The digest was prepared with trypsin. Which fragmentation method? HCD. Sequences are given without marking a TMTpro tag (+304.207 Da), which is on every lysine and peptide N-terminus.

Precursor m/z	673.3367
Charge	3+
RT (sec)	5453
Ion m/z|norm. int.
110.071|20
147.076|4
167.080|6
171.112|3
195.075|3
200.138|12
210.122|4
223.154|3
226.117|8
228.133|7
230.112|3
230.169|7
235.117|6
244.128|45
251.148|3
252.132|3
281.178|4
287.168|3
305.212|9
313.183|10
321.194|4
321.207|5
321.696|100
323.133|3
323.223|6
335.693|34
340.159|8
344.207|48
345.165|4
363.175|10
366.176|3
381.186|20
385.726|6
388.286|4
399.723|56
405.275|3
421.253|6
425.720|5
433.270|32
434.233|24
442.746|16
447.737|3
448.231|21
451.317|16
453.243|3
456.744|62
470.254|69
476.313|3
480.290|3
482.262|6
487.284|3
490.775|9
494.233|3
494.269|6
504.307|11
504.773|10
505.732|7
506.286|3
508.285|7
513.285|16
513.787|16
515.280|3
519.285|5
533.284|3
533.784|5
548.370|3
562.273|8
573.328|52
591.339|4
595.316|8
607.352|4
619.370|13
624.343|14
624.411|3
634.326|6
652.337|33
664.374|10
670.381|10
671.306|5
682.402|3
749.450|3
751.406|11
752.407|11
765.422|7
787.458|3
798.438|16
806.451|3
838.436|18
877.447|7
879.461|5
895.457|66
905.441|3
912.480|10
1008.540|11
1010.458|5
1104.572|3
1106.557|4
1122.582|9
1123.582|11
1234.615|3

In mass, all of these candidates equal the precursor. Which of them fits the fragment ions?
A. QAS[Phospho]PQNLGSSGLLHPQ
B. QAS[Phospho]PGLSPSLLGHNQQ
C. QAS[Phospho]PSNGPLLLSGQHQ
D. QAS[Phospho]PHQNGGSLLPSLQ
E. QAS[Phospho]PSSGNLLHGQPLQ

Option: A; peptide: QAS[Phospho]PQNLGSSGLLHPQ. Matches (b and y ions) = 17 for A, 4 for B, 4 for C, 4 for D and 4 for E.

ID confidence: confident
Ion assignments: 147.076 [y1], 244.128 [y2], 381.186 [y3], 494.269 [y4], 607.352 [y5], 664.374 [y6], 751.406 [y7], 838.436 [y8], 895.457 [y9], 448.231 [y9(2+)], 1008.540 [y10], 504.773 [y10(2+)], 1122.582 [y11], 433.270 [b1], 504.307 [b2], 671.306 [b3], 1010.458 [b6], 226.117 [y2-18], 363.175 [y3-18], 877.447 [y9-18], 1104.572 [y11-18], 487.284 [b2-17], 573.328 [b3-98], 670.381 [b4-98], 798.438 [b5-98], 912.480 [b6-98], 405.275 [a1], 476.313 [a2], 340.159 [internal-PQN], 421.253 [internal-GLLH], 453.243 [internal-PQNL], 110.071 [imm(H)], 305.212 [tag ion], 1123.582 [y11+i]